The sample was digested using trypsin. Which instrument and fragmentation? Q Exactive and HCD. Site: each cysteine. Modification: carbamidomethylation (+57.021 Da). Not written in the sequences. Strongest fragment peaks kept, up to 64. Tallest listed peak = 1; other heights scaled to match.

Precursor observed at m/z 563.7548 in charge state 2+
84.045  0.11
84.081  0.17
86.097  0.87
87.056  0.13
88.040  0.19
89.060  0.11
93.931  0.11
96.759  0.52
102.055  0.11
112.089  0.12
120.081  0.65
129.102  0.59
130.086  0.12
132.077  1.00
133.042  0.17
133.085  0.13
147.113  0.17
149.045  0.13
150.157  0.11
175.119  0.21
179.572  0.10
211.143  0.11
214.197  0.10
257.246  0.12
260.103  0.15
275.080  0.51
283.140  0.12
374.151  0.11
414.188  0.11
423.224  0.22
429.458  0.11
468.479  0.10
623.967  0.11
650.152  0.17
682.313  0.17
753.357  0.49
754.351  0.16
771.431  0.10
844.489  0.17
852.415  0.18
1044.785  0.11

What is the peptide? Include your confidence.
NCVACVFEK
Posterior probability: 0.99

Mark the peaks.
120.081: immonium F
129.102: y1-18
275.080: b2
753.357: y6
423.224: y3
852.415: y7
682.313: y5
147.113: y1
133.042: immonium C(cam)
84.081: immonium K-17
87.056: a1
130.086: y1-17
374.151: b3
84.045: immonium E-18
102.055: immonium E

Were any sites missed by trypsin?
Missed sites: 0.

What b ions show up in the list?
b2 and b3.

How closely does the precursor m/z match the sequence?
Computed m/z 563.7546, giving +0.3 ppm error.